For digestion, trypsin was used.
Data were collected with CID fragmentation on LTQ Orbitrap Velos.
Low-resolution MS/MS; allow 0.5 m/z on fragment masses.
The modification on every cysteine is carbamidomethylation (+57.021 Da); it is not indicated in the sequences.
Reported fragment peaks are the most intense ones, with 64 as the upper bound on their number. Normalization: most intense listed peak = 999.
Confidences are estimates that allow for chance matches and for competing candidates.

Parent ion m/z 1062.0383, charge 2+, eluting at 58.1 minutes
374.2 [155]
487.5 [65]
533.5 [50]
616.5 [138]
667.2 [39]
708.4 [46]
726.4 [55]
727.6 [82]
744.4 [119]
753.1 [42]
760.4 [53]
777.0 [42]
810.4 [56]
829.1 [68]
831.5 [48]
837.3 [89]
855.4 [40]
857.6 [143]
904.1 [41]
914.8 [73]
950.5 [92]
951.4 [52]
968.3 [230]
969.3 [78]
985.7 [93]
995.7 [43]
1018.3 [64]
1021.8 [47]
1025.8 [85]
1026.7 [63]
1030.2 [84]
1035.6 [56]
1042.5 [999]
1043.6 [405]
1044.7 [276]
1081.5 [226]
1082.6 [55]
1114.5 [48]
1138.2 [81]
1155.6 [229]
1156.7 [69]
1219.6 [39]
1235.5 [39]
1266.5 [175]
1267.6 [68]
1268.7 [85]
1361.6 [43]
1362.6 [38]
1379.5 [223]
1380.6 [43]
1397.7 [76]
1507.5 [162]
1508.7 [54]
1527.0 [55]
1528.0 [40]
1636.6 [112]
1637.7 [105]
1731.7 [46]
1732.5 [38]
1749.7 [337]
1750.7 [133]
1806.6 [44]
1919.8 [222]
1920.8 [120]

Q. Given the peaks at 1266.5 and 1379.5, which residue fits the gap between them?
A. Spacing 113.0 -> leucine or isoleucine (L/I), residue mass 113.1.

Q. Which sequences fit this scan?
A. SGAAYM[Oxidation]EELIGQLQEIGIGK
P(correct): 0.99

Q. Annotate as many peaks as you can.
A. 1042.5 -> y10 | 1043.6 -> y10 isotope | 1749.7 -> b16 | 968.3 -> b9 | 1155.6 -> y11 | 1081.5 -> b10 | 1379.5 -> b13 | 1919.8 -> b18 | 1266.5 -> b12 | 1507.5 -> b14 | 374.2 -> y4 | 857.6 -> y8 | 616.5 -> y6 | 1750.7 -> b16 isotope | 1920.8 -> b18 isotope | 744.4 -> y7 | 1636.6 -> b15 | 1637.7 -> b15 isotope | 985.7 -> y9 | 950.5 -> b9-H2O | 837.3 -> b8-H2O | 1268.7 -> y12 | 969.3 -> b9 isotope | 1397.7 -> y13 | 1156.7 -> y11 isotope | 1267.6 -> b12 isotope | 487.5 -> y5 | 1527.0 -> y14 | 1082.6 -> b10 isotope | 951.4 -> b9-H2O isotope | 1731.7 -> b16-H2O | 708.4 -> b7-H2O | 1380.6 -> b13 isotope | 1361.6 -> b13-H2O | 1528.0 -> y14 isotope | 855.4 -> b8

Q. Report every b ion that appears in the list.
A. b8, b9, b10, b12, b13, b14, b15, b16 and b18.